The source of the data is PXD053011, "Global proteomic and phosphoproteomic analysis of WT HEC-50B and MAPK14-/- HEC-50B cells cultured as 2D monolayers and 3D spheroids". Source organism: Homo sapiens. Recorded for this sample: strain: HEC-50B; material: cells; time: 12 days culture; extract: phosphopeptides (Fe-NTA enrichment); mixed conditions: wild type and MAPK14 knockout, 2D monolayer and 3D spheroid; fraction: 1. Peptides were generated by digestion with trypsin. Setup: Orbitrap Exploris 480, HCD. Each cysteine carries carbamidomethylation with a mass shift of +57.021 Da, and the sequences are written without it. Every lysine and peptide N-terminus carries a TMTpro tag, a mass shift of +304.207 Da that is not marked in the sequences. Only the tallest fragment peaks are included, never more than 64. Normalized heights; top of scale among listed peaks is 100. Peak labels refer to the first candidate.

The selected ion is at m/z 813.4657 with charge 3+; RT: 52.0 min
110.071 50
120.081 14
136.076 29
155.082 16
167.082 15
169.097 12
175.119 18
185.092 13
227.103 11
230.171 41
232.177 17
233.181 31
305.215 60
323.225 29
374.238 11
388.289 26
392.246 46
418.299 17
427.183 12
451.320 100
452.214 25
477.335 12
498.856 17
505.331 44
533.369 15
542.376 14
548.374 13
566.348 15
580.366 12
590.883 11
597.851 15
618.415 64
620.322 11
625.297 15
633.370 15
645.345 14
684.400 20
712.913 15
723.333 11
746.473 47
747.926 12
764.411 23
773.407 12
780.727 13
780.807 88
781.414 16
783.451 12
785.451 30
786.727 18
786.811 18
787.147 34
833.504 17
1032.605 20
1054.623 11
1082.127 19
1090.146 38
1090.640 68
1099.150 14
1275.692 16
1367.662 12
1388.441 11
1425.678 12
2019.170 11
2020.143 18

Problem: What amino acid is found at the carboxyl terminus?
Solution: K = lysine.

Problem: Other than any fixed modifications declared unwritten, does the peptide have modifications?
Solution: Yes, namely phosphorylation on S10.

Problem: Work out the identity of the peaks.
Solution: 451.320: y1 +K, 498.856: y3^2 +IK, 392.246: b1 +S, 505.331: b2 +I, 618.415: b3 +I, 746.473: b4 +Q, 833.504: b5 +S, 1032.605: b7 +AQ, 1275.692: b9 +QD, 533.369: y4-H3PO4^2, 590.883: y5-H3PO4^2, 477.335: a2, 780.807: parent-H3PO4^3, 305.215: tag ion

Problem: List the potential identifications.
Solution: SIIQSAQQDS[+79.9663]IKK (prob. 0.99)

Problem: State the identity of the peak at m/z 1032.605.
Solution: At m/z 1032.605 the ion is b7, which denotes the first 7 residues (SIIQSAQ), charge 1+.

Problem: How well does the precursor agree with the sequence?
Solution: Since the calculated m/z is 813.4661, the error works out to -0.4 ppm.

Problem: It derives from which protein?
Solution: Stalled ribosome sensor GCN1 (GCN1, Q92616), residues 777 to 789.

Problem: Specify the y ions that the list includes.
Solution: y1 and y3.